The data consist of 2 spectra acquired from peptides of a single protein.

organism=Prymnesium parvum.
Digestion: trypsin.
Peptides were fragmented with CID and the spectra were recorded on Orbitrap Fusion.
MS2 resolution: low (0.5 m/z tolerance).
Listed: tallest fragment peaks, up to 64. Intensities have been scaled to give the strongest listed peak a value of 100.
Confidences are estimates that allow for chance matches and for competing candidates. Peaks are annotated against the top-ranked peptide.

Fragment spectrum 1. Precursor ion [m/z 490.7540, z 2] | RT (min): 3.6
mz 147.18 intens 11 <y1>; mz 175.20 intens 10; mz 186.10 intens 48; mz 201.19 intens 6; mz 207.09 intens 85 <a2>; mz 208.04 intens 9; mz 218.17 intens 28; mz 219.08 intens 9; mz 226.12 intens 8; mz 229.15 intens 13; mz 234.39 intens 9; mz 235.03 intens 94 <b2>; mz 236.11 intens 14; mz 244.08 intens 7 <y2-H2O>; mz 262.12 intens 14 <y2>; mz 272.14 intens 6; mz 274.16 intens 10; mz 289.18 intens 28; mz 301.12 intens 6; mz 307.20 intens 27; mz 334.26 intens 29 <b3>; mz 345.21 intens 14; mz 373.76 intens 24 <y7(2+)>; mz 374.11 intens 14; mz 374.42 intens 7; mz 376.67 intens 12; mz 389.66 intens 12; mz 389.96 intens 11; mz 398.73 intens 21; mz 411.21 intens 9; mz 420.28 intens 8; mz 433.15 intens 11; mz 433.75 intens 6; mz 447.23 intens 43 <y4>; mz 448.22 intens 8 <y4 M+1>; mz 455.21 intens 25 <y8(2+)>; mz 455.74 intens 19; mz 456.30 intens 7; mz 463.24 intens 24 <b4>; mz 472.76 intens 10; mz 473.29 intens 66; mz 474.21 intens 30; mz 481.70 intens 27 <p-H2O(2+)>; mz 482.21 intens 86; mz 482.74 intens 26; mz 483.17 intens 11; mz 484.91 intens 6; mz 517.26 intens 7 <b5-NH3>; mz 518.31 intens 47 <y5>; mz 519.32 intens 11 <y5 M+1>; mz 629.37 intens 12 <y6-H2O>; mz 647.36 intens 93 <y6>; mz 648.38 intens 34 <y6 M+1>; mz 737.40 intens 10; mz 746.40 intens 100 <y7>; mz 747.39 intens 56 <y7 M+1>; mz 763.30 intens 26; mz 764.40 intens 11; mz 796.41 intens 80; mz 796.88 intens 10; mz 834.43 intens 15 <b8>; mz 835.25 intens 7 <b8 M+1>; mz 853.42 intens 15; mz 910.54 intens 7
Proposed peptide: AYVEAGKDK
How sure: high, 99%

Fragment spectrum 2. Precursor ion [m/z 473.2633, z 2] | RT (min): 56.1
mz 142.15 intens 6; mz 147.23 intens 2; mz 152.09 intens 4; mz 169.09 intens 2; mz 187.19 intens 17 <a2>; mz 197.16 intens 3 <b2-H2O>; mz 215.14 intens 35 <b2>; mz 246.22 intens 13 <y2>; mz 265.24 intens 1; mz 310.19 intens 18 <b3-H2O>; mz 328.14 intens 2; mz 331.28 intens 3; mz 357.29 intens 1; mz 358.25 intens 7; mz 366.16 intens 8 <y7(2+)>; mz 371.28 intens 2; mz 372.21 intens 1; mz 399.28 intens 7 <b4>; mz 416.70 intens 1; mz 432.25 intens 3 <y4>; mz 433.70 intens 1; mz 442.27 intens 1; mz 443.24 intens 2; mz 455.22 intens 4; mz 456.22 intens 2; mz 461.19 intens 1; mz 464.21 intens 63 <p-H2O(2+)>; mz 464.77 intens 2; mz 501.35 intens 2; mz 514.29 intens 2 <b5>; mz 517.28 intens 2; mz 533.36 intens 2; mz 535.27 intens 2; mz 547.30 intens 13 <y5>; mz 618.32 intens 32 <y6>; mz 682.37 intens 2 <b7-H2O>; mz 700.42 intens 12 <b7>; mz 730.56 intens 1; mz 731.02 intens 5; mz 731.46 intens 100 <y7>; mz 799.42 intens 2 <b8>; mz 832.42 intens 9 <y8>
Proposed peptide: LTLADADVK
How sure: high, 99%

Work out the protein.
Multifunctional fusion protein (AB1Y20_019795, A0AB34JV15).

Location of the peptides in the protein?
LTLADADVK (6-14), AYVEAGKDK (860-868).

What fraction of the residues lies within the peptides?
18 of its 926 residues (2%).